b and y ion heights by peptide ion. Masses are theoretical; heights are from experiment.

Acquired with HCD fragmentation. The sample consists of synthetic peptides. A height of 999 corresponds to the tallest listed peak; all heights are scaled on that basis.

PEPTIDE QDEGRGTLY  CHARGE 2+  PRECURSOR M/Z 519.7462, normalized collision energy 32
1. 182.081 999 [y1]
2. 244.093 80 [b2]
3. 295.165 170 [y2]
4. 372.667 60 [b7++]
5. 373.135 10 [b3]
6. 429.209 210 [b8++]
7. 609.336 20 [y5]
8. 643.279 20 [b6]
9. 666.357 330 [y6]
10. 744.327 170 [b7]
11. 795.400 519 [y7]
12. 857.411 160 [b8]
13. 910.427 360 [y8]

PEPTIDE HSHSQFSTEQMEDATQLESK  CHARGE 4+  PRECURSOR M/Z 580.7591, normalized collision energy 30
1. 147.113 170 [y1]
2. 234.145 240 [y2]
3. 289.128 50 [b5++]
4. 353.193 40 [y6++]
5. 362.662 200 [b6++]
6. 363.187 50 [y3]
7. 406.178 120 [b7++]
8. 456.702 140 [b8++]
9. 476.271 210 [y4]
10. 521.223 470 [b9++]
11. 577.248 130 [b5]
12. 585.252 999 [b10++]
13. 604.330 170 [y5]
14. 650.772 70 [b11++]
15. 705.378 390 [y6]
16. 724.316 240 [b6]
17. 772.807 170 [b13++]
18. 776.415 350 [y7]
19. 811.348 50 [b7]
20. 891.442 579 [y8]
21. 912.396 50 [b8]
22. 1020.484 350 [y9]
23. 1041.438 150 [b9]
24. 1151.525 50 [y10]
25. 1169.497 50 [b10]

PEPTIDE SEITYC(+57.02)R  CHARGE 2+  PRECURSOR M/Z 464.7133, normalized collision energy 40
1. 175.119 330 [y1]
2. 217.082 629 [b2]
3. 335.150 180 [y2]
4. 498.213 390 [y3]
5. 599.261 999 [y4]
6. 712.345 649 [y5]
7. 841.387 20 [y6]

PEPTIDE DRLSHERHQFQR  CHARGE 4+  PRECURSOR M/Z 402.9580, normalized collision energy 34
1. 175.119 340 [y1]
2. 272.135 250 [b2]
3. 289.656 23 [y4++]
4. 291.160 522 [y6+++]
5. 303.178 295 [y2]
6. 305.159 114 [b5++]
7. 344.509 136 [b8+++]
8. 358.185 114 [y5++]
9. 379.860 295 [y8+++]
10. 385.219 182 [b3]
11. 387.195 114 [b9+++]
12. 408.871 91 [y9+++]
13. 436.236 363 [y6++]
14. 446.566 45 [y10+++]
15. 447.731 340 [b7++]
16. 450.246 431 [y3]
17. 472.251 386 [b4]
18. 478.904 23 [b11+++]
19. 500.757 999 [y7++]
20. 516.260 272 [b8++]
21. 569.287 295 [y8++]
22. 578.305 204 [y4]
23. 580.289 114 [b9++]
24. 609.310 45 [b5]
25. 612.803 68 [y9++]
26. 715.363 68 [y5]
27. 738.353 23 [b6]